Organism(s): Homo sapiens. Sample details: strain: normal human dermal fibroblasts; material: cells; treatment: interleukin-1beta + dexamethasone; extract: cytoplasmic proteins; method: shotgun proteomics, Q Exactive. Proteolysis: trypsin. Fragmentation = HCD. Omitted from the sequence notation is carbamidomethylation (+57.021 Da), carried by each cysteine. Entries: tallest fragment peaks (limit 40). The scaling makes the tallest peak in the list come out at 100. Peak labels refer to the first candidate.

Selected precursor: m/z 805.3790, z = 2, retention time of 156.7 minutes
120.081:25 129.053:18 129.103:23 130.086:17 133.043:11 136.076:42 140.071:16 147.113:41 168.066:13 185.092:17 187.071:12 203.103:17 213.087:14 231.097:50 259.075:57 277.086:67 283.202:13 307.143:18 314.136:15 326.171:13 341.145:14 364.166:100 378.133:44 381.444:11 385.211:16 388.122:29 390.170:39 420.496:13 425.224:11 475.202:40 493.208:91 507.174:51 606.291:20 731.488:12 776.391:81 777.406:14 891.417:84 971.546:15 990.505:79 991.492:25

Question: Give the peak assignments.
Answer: y1 +K 147.113 | y2 +C 307.143 | y3 +G 364.166 | y4 +E 493.208 | y5 +I 606.291 | y7 +GL 776.391 | y8 +D 891.417 | b2 +TE 231.097 | b3 +M(+15.99) 378.133 | b4 +E 507.174 | y1-H2O 129.103 | y1-NH3 130.086 | y4-H2O 475.202 | b2-H2O 213.087 | b3-CH4SO 314.136 | a2 203.103 | internal EG 187.071 | internal EM(+15.99)-H2O 259.075 | internal EM(+15.99) 277.086 | internal IVDG 385.211 | internal M(+15.99)EI 390.170 | imm C(cam) 133.043

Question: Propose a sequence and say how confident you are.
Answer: TEM(+15.99)EIVDGLIEGCK
Assignment confidence: 99%
Lower-ranked matches: -

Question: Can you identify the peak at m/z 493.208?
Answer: Ion y4 is the peak at m/z 493.208: the last 4 residues (EGCK), charge 1+.

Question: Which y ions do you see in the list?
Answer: y1, y2, y3, y4, y5, y7 and y8.

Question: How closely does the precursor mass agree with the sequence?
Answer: Compared with the calculated m/z (805.3760), the error amounts to +3.7 ppm.